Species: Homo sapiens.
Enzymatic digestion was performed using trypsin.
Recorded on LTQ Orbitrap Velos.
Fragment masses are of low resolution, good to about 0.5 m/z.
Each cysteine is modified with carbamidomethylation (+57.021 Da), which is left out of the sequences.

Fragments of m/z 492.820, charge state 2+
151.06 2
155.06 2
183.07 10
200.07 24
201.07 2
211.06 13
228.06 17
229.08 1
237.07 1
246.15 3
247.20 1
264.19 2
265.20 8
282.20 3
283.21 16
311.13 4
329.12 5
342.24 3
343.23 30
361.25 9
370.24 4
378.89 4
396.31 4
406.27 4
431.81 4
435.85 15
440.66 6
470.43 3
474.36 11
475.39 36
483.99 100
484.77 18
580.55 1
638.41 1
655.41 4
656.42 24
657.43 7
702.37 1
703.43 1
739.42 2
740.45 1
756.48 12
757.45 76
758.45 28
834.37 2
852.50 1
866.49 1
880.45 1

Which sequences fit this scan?
NLTYPLK[Label:2H(4)]K[Label:2H(4)] - confident

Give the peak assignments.
y1 = 151.06 | a2 = 200.07 | b2-17 = 211.06 | b2 = 228.06 | y2-18 = 265.20 | y2 = 283.21 | b3-18 = 311.13 | b3 = 329.12 | y6-18^2 = 370.24 | y3 = 396.31 | y7^2 = 435.85 | precursor-18^2 = 483.99 | y5 = 656.42 | y5 isotope = 657.43 | b6 = 702.37 | y6 = 757.45 | y6 isotope = 758.45